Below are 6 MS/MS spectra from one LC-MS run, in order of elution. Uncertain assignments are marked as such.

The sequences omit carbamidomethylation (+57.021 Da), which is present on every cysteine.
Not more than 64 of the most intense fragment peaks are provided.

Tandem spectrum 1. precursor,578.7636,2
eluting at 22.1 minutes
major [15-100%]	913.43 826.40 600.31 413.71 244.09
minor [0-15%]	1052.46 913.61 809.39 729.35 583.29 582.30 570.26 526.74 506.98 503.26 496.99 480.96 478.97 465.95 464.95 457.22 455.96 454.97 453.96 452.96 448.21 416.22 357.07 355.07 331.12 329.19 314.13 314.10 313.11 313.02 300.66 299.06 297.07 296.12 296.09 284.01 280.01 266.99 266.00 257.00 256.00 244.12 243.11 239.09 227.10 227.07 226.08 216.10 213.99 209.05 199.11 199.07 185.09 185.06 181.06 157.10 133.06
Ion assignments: 329.19 (y3), 416.22 (y4), 503.26 (y5), 600.31 (y6), 300.66 (y6 2+), 729.35 (y7), 826.40 (y8), 413.71 (y8 2+), 913.43 (y9), 457.22 (y9 2+), 244.09 (b2), 331.12 (b3), 582.30 (y6-H2O), 448.21 (y9-H2O 2+), 226.08 (b2-H2O), 227.07 (b2-NH3), 313.11 (b3-H2O), 314.10 (b3-NH3), 216.10 (a2), 157.10 (int SP-CO), 185.09 (int SP), 199.11 (int PE-CO), 227.10 (int PE), 296.12 (int SPE-H2O), 314.13 (int SPE)
Candidate sequences: {"N[+0.9840]QSPEPSSGPR": "moderate, 75%", "NQ[+0.9840]SPEPSSGPR": "very low, 25%"}
Organism: Homo sapiens

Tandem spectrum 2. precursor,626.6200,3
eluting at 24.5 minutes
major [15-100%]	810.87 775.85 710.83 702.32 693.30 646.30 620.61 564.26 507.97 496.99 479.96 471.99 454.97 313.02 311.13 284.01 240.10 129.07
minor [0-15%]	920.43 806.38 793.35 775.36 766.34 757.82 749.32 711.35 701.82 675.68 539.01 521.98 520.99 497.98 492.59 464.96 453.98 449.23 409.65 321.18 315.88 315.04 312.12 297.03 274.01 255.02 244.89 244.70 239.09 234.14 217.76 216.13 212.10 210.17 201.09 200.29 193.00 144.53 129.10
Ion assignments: 234.14 (y2), 321.18 (y3), 449.23 (y4), 564.26 (y5), 693.30 (y6), 806.38 (y7), 920.43 (y8), 646.30 (y11 2+), 710.83 (y12 2+), 775.36 (y13 2+), 810.87 (y14 2+), 129.10 (y1-H2O), 216.13 (y2-H2O), 701.82 (y12-H2O 2+), 702.32 (y12-NH3 2+), 766.34 (y13-H2O 2+), 240.10 (b2-NH3), 311.13 (b3-NH3), 620.61 (prec-NH3 3+)
Candidate sequences: {"QQAEENEKNLEDQSSK picked at isotope +1": "moderate, 75%", "Q[+0.9840]QAEENEKNLEDQSSK": "very low, 10%"}
Organism: Homo sapiens

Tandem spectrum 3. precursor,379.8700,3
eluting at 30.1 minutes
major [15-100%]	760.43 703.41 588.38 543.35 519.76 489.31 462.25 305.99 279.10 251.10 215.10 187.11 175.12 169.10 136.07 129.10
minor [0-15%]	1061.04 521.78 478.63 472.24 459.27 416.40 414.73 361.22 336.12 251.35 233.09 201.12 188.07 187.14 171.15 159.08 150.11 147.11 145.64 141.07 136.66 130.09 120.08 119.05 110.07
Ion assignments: 147.11 (y1), 489.31 (y4), 588.38 (y5), 703.41 (y6), 760.43 (y7), 462.25 (y8 2+), 519.76 (y9 2+), 215.10 (b2), 129.10 (y1-H2O), 130.09 (y1-NH3), 187.11 (a2), 251.10 (int DY-CO), 279.10 (int DY), 336.12 (int DYG), 136.07 (imm. Y)
Candidate sequences: {"VDYGDVSVRK": "high, 90%"}
PTMs: none; Share of listed intensity explained: 70%; Organism: Homo sapiens

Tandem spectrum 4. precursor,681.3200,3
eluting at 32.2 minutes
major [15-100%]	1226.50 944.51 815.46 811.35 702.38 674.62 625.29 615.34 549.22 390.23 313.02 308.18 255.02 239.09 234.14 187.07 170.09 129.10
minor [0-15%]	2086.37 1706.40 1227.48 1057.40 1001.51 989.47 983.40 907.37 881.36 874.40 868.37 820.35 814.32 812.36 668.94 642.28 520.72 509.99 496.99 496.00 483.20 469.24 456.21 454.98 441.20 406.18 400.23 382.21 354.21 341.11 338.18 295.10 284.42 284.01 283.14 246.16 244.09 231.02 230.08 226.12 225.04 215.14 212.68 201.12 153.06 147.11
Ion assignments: 147.11 (y1), 234.14 (y2), 390.23 (y4), 615.34 (y6), 308.18 (y6 2+), 702.38 (y7), 815.46 (y8), 944.51 (y9), 1227.48 (b13), 129.10 (y1-H2O), 187.07 (int GE), 201.12 (int LS), 226.12 (int PQ), 230.08 (int GDG), 244.09 (int GEG), 283.14 (int PQG), 382.21 (int PQGV), 456.21 (int PSSPS), 469.24 (int PQGVS)
Candidate sequences: {"[+42.0106]-QPSSPSGEGDGGELSPQGVSK": "high, 90%"}
PTMs: acetylation on the N-terminus; Share of listed intensity explained: 50%; Organism: Homo sapiens

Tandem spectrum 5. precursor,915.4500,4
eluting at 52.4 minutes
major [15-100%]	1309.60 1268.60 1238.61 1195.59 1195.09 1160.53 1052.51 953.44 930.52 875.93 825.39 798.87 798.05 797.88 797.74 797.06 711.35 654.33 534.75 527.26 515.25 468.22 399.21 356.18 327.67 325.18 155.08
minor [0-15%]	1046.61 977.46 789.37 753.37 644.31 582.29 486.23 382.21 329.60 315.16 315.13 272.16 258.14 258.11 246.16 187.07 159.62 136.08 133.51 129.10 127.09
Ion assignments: 399.21 (y3), 486.23 (y4), 654.33 (y6), 327.67 (y6 2+), 711.35 (y7), 356.18 (y7 2+), 825.39 (y8), 953.44 (y9), 1052.51 (y10), 1309.60 (y13), 797.88 (y16 2+), 875.93 (y18 2+), 1268.60 (b25 2+), 468.22 (y9-H2O 2+), 789.37 (y16-NH3 2+), 1195.09 (b24-H2O 2+), 127.09 (int PG-CO), 155.08 (int PG), 187.07 (int GE), 258.11 (int QE), 315.13 (int GEQ), 315.16 (int KGE), 325.18 (int PVQ), 1195.59 (b24-H2O 2+ isotope)
Candidate sequences: {"[+43.0058]-GPVQEDKGEQLSPGGLLCGVGVEGEAVQNGPASHSR": "high, 85%"}
PTMs: carbamylation on the N-terminus; Share of listed intensity explained: 70%; Organism: Homo sapiens

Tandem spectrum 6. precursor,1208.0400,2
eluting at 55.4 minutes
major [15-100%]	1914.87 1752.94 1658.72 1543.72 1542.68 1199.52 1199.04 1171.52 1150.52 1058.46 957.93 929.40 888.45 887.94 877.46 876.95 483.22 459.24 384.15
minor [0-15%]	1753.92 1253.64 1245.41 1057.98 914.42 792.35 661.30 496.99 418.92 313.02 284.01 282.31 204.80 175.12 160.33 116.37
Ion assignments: 175.12 (y1), 459.24 (y3), 661.30 (y5), 792.35 (y6), 929.40 (y7), 1171.52 (y9), 1542.68 (y12), 914.42 (y15 2+), 1914.87 (y16), 957.93 (y16 2+), 1057.98 (y18 2+), 1150.52 (y20 2+), 1058.46 (b11), 384.15 (b4-H2O), 483.22 (b5-H2O), 1199.04 (prec-H2O 2+), 1199.52 (prec-NH3 2+)
Candidate sequences: {"N[+0.9840]GQTVSGLDANWLEHMSDHFR": "very high, 98%"}
PTMs: deamidation on N1; Share of listed intensity explained: 57%; Organism: Homo sapiens

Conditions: The specimen is from Homo sapiens. enzyme=trypsin. Fragmented using HCD.